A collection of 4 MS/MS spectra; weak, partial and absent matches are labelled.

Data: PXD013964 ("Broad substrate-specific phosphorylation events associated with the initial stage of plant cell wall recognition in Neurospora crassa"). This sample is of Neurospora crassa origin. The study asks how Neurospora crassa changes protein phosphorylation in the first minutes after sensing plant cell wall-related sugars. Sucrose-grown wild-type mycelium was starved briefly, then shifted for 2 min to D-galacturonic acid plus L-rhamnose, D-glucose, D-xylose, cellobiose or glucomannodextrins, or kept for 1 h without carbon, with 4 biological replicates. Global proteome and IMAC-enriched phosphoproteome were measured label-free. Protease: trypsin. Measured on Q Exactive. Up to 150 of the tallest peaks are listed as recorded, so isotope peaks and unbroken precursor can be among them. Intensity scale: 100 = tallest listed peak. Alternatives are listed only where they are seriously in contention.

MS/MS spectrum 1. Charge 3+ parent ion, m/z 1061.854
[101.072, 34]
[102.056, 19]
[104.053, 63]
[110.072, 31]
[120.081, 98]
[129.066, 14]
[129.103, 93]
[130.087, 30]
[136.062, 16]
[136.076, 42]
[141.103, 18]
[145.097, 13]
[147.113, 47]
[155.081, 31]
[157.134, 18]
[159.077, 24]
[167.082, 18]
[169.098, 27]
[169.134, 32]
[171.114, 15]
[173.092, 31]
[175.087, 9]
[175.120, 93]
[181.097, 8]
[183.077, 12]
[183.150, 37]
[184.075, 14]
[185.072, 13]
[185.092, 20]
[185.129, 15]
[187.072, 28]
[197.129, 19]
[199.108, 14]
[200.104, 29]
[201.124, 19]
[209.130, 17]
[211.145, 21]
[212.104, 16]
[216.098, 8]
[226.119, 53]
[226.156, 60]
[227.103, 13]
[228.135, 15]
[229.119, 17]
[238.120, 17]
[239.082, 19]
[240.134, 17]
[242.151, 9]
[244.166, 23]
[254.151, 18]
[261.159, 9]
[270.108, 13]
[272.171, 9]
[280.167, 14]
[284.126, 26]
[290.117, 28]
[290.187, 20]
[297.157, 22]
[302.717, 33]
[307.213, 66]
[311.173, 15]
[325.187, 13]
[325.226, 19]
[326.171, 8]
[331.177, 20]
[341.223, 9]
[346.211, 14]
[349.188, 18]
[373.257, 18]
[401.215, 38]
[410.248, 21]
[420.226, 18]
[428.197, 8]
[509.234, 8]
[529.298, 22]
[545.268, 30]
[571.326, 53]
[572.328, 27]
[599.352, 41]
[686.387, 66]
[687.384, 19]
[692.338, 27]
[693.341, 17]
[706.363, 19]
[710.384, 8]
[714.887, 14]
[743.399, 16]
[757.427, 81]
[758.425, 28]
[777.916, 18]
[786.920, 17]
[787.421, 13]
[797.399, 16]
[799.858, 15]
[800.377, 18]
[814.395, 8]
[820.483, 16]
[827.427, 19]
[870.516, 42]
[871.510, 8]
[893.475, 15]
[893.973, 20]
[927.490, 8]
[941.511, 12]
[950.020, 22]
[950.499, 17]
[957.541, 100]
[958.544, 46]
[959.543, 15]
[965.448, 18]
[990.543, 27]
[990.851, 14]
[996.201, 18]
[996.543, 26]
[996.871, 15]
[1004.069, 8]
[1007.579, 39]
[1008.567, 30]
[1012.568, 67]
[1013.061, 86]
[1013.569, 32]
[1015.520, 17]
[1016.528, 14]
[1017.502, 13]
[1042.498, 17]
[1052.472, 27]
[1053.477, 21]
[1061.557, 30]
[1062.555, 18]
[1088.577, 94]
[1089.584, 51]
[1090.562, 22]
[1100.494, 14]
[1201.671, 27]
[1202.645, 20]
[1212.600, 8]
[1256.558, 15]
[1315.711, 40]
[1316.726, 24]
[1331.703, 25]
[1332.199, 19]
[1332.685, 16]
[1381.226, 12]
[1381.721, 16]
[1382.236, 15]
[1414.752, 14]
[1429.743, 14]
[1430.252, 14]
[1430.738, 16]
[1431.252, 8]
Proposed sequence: KPVGGVGS[Phospho]RPGTAGTAAGS[Phospho]VNLMSLASPEVVR with an M+1 precursor
Assignment confidence: 30%
Other contenders: KPVGGVGS[Phospho]RPGTAGT[Phospho]AAGSVNLMSLASPEVVR with an M+1 precursor (25%); KPVGGVGS[Phospho]RPGT[Phospho]AGTAAGSVNLMSLASPEVVR with an M+1 precursor (20%); KPVGGVGSRPGTAGT[Phospho]AAGS[Phospho]VNLMSLASPEVVR with an M+1 precursor (5%); other (20%)
Fragment ions (top candidate): 102.056 [immonium E], 104.053 [immonium M], 175.120 [y(1)], 200.104 [internal AAG], 209.130 [b(2)-NH3], 226.156 [b(2)], 254.151 [internal PVG], 261.159 [b(6)-NH3++], 307.213 [b(3)-H2O], 311.173 [internal PVGG], 325.226 [b(3)], 326.171 [internal PEV], 373.257 [y(3)], 599.352 [y(5)], 686.387 [y(6)], 687.384 [y(6) isotope], 757.427 [y(7)], 758.425 [y(7) isotope], 820.483 [b(9)-H3PO4], 870.516 [y(8)], 957.541 [y(9)], 958.544 [y(9) isotope], 959.543 [y(9) 2nd isotope], 1015.520 [b(10)], 1016.528 [b(10) isotope], 1088.577 [y(10)], 1089.584 [y(10) isotope], 1201.671 [y(11)], 1315.711 [y(12)]

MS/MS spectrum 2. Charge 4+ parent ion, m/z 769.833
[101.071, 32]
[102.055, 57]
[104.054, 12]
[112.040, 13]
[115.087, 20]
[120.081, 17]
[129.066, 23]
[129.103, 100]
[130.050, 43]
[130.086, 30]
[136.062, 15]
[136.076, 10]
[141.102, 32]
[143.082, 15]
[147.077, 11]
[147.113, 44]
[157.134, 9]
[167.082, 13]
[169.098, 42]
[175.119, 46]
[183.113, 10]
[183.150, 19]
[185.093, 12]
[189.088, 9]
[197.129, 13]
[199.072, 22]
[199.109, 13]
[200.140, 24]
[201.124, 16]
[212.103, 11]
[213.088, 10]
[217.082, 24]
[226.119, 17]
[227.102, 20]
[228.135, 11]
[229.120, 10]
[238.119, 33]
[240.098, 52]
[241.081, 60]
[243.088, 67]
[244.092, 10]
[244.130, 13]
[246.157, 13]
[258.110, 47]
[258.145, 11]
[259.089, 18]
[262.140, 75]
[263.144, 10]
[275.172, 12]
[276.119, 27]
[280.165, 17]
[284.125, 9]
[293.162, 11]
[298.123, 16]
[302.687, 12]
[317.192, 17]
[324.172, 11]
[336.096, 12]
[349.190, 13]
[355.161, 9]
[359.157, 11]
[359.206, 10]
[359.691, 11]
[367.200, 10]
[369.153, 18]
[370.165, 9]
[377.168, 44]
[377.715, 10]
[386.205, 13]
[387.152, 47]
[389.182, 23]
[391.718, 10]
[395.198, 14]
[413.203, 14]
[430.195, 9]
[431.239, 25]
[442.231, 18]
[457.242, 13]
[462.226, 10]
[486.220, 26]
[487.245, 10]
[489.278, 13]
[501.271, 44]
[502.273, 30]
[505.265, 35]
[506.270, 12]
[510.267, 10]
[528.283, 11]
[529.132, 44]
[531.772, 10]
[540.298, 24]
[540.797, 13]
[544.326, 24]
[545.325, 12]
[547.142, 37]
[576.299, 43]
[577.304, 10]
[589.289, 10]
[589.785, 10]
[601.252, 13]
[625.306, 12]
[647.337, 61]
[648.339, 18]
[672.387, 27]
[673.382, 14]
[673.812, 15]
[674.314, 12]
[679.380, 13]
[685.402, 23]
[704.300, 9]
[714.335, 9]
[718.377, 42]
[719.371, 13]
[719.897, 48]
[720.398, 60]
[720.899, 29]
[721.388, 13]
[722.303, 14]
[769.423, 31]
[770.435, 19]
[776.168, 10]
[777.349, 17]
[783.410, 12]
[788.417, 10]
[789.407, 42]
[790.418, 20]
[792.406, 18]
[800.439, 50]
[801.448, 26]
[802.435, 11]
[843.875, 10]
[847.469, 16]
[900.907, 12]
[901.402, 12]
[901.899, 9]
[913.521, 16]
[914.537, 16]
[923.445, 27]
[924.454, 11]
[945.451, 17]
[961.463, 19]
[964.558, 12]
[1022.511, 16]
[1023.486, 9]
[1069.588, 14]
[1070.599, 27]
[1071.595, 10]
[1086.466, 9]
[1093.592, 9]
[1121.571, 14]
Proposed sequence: SEQVDLT[Phospho]T[Phospho]IPISPEGGNTN[Deamidated]GDAAAAKDDK with an M+1 precursor
Assignment confidence: 40%
Other contenders: SEQVDLTT[Phospho]IPIS[Phospho]PEGGNTNGDAAAAKDDK with an M+2 precursor (20%); SEQVDLT[Phospho]TIPIS[Phospho]PEGGNTNGDAAAAKDDK with an M+2 precursor (15%); SEQVDLT[Phospho]T[Phospho]IPISPEGGN[Deamidated]TNGDAAAAKDDK with an M+1 precursor (5%); other (20%)
Fragment ions (top candidate): 101.071 [immonium Q], 102.055 [immonium E], 129.103 [y(1)-H2O], 130.086 [y(1)-NH3], 147.113 [y(1)], 189.088 [y(3)++], 199.072 [b(2)-H2O], 217.082 [b(2)], 244.092 [internal EGG], 244.130 [y(2)-H2O], 258.110 [internal DAA], 262.140 [y(2)], 263.144 [y(2) isotope], 284.125 [internal PEG], 324.172 [y(6)++], 359.157 [y(3)-H2O], 359.691 [y(7)++], 377.168 [y(3)], 386.205 [y(8)-H2O++], 430.195 [internal AKDD], 505.265 [y(4)], 506.270 [y(4) isotope], 576.299 [y(5)], 577.304 [y(5) isotope], 647.337 [y(6)], 648.339 [y(6) isotope], 718.377 [y(7)], 789.407 [y(8)], 961.463 [y(10)]

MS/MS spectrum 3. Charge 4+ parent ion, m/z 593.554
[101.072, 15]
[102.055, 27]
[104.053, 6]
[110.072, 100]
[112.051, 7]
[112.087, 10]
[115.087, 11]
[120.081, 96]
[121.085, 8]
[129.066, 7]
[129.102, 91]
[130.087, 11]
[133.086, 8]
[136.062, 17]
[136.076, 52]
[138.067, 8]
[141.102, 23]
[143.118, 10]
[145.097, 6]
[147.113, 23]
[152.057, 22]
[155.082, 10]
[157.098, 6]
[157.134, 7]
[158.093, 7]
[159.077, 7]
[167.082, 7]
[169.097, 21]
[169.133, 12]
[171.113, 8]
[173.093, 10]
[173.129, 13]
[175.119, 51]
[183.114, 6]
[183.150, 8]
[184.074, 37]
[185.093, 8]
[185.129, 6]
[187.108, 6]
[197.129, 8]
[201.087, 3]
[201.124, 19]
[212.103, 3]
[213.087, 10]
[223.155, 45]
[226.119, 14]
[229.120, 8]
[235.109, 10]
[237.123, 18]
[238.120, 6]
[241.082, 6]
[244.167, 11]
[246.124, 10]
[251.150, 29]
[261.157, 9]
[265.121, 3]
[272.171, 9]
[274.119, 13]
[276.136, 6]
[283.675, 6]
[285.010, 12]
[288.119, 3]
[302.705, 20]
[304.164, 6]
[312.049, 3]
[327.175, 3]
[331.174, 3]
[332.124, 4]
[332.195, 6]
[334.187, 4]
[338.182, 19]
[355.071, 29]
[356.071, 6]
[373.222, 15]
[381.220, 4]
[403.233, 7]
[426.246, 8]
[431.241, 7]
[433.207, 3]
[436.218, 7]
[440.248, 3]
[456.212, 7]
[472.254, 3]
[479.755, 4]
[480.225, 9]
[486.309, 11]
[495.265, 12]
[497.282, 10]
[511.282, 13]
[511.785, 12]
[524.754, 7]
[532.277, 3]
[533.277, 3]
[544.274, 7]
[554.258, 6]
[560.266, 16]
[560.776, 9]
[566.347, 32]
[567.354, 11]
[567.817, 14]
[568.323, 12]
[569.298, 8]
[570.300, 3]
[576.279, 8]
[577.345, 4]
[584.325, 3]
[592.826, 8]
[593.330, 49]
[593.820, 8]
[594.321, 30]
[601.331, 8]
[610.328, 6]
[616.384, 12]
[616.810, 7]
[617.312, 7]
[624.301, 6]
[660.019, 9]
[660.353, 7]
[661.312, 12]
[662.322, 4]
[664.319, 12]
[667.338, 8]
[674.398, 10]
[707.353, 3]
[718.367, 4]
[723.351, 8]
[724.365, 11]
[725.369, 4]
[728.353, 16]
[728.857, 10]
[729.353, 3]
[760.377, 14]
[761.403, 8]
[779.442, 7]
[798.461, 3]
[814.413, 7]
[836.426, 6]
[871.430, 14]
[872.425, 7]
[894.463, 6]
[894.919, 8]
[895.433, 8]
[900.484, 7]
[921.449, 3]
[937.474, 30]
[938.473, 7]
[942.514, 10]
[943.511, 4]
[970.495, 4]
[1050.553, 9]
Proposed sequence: S[Phospho]RSKGPGGGLAAIATAGLGTYAANK with an M+2 precursor
Assignment confidence: 75%
Other contenders: SRS[Phospho]KGPGGGLAAIATAGLGTYAANK with an M+2 precursor (10%)
Fragment ions (top candidate): 112.087 [immonium R-NH3], 129.102 [y(1)-H2O], 130.087 [y(1)-NH3], 136.076 [immonium Y], 147.113 [y(1)], 261.157 [y(2)], 332.195 [y(3)], 403.233 [y(4)], 440.248 [b(10)-H3PO4++], 480.225 [b(10)-H2O++], 511.282 [b(12)-H3PO4++], 511.785 [b(12)-H3PO4++ isotope], 524.754 [b(11)++], 560.266 [b(12)++], 560.776 [y(12)-NH3++], 567.817 [b(13)-H3PO4++], 568.323 [b(13)-H3PO4++ isotope], 569.298 [y(12)++], 616.810 [b(13)++], 617.312 [b(13)++ isotope], 667.338 [y(6)], 724.365 [y(7)], 725.369 [y(7) isotope], 814.413 [b(18)-H2O++], 894.463 [y(9)]

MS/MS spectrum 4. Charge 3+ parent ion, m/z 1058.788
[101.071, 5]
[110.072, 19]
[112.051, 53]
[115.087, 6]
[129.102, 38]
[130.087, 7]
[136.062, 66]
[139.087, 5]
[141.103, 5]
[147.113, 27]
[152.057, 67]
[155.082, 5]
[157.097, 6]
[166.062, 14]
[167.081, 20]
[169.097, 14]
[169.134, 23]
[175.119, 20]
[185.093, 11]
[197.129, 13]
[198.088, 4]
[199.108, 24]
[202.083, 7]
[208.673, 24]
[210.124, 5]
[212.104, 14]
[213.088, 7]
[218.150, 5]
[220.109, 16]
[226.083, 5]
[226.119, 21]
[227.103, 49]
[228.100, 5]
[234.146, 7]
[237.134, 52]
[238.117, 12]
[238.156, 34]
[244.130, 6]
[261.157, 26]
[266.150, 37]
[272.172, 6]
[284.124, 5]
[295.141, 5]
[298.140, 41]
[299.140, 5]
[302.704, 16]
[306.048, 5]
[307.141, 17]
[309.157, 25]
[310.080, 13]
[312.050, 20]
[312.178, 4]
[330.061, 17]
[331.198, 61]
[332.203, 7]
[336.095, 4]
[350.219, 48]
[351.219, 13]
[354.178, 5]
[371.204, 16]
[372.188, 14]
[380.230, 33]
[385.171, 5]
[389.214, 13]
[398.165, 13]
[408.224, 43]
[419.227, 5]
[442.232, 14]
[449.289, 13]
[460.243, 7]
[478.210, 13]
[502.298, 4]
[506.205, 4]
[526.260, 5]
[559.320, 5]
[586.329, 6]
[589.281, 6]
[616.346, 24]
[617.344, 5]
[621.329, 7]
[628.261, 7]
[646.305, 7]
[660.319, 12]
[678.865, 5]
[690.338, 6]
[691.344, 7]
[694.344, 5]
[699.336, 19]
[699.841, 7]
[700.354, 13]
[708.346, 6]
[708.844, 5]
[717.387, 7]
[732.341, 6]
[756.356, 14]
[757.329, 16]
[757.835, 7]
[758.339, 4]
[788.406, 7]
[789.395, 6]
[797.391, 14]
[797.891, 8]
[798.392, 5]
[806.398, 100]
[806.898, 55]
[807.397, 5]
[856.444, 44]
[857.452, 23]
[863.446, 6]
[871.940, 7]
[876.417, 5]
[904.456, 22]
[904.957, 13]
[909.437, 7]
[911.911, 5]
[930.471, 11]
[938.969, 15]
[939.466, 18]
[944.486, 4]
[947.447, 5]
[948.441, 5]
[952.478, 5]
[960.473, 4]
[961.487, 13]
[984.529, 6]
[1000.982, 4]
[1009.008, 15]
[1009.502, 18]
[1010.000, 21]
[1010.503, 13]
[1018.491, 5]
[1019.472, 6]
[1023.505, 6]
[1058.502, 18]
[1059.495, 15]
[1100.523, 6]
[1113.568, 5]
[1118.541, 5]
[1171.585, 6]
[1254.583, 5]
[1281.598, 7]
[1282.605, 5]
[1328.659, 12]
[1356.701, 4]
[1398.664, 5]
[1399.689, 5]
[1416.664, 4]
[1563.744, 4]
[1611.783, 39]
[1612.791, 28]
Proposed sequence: VHLVGDSNSNSGSAS[Phospho]PAPEAS[Phospho]SSSATGGIQNK with an M+1 precursor
Assignment confidence: 20%
Other contenders: VHLVGDSNSNSGSAS[Phospho]PAPEASS[Phospho]SSATGGIQNK with an M+1 precursor (15%); VHLVGDSNSNSGSAS[Phospho]PAPEASSS[Phospho]SATGGIQNK with an M+1 precursor (10%); VHLVGDSNSNSGSAS[Phospho]PAPEASSSS[Phospho]ATGGIQNK with an M+1 precursor (10%); other (45%)
Fragment ions (top candidate): 101.071 [immonium Q], 110.072 [immonium H], 129.102 [y(1)-H2O], 130.087 [y(1)-NH3], 147.113 [y(1)], 237.134 [b(2)], 244.130 [y(2)-NH3], 261.157 [y(2)], 350.219 [b(3)], 351.219 [b(3) isotope], 371.204 [y(3)-H2O], 372.188 [y(3)-NH3], 389.214 [y(3)], 449.289 [b(4)], 502.298 [y(4)], 559.320 [y(5)], 616.346 [y(6)], 617.344 [y(6) isotope], 621.329 [b(6)], 700.354 [y(7)-NH3], 708.346 [y(15)-H3PO4++], 708.844 [y(15)-H3PO4++ isotope], 717.387 [y(7)], 757.329 [y(15)++], 757.835 [y(15)++ isotope], 758.339 [y(15)++ 2nd isotope], 909.437 [b(9)], 944.486 [y(10)-H2O], 1023.505 [b(10)], 1118.541 [y(12)-H3PO4], 1254.583 [b(13)]